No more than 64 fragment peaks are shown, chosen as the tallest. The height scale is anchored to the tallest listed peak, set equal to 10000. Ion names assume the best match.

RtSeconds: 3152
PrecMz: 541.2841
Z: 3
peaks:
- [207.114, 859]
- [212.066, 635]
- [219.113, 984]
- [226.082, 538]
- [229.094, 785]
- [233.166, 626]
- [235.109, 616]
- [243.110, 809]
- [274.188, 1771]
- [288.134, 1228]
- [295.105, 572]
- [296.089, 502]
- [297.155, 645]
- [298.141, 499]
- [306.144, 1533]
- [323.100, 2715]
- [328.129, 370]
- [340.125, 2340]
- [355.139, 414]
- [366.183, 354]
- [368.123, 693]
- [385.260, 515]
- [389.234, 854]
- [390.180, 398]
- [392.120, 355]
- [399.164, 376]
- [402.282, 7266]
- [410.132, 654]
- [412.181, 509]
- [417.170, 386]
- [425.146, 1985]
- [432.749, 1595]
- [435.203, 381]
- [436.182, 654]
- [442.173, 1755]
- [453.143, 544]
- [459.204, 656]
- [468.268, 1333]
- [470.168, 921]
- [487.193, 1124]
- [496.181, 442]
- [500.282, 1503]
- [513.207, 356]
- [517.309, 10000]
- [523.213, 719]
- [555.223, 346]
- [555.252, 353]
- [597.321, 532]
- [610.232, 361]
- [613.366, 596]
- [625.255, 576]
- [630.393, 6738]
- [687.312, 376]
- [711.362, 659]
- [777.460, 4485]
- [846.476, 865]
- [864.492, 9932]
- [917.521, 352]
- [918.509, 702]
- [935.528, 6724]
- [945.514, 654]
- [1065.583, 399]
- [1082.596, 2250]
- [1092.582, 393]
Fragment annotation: 274.188 [y_2 +VR] | 402.282 [y_3 +K] | 517.309 [y_4 +D] | 630.393 [y_5 +I] | 777.460 [y_6 +F] | 389.234 [y_6++] | 864.492 [y_7 +S] | 432.749 [y_7++] | 935.528 [y_8 +A] | 468.268 [y_8++] | 1082.596 [y_9 +F] | 597.321 [y_10++ +Q[-17.0265]] | 711.362 [y_12++ +NN] | 687.312 [b_6] | 500.282 [y_4-NH3] | 613.366 [y_5-NH3] | 846.476 [y_7-H2O] | 917.521 [y_8-H2O] | 918.509 [y_8-NH3] | 297.155 [b_3-H2O] | 298.141 [b_3-NH3] | 412.181 [b_4-NH3] | 523.213 [b_5-NH3] | 207.114 [internal SF-CO] | 219.113 [internal FA] | 226.082 [internal NQ[-17.0265]] | 229.094 [internal NN] | 235.109 [internal SF] | 288.134 [internal FAS-H2O] | 306.144 [internal FAS] | 340.125 [internal NNQ[-17.0265]] | 487.193 [internal NNQ[-17.0265]F]
Best candidate: SLNNQ[-17.0265]FASFIDKVR [moderate, 70%]

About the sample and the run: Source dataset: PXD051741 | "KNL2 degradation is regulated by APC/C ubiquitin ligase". The sample derives from Arabidopsis thaliana. Sample details: extract: IgG bead affinity purification, in-gel tryptic digest. Digested with trypsin. Acquisition was done on maXis.